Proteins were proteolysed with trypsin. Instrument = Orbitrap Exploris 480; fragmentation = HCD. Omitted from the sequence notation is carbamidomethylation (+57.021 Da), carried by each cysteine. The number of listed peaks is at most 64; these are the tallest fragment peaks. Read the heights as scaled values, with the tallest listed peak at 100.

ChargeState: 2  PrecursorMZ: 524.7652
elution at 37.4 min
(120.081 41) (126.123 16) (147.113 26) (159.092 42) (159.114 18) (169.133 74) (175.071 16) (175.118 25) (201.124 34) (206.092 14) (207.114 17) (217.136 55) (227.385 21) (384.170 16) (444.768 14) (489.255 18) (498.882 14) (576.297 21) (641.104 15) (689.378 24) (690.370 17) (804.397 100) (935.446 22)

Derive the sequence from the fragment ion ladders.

The 2+ precursor ion, m/z 524.7652, has neutral mass 1047.516 Da.

y fragments, read from the C-terminus, starting with one water and one proton (19.018):
y1 175.118: +156.100 = R
y3 489.255: +314.137 = a gap that could be Q + W
y4 576.297: +87.042 = S
y5 689.378: +113.081 = L/I
y6 804.397: +115.019 = D
y7 935.446: +131.049 = M
The gap from the last y ion to the whole peptide (MH+) is 113.08, which corresponds to L/I

From these steps alone: LMDLS<314.137>R. L is written for L/I.

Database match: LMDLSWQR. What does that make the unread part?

Gap 314.137 -> WQ (314.138)
Total: 1047.517 Da calculated, 1047.516 Da from the precursor.

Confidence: very strong, 99%
Assigned peaks: y1 +R at 175.118 | y3 +WQ at 489.255 | y4 +S at 576.297 | y5 +L at 689.378 | y6 +D at 804.397 | y7 +M at 935.446 | a2 at 217.136 | internal LS at 201.124 | imm. W at 159.092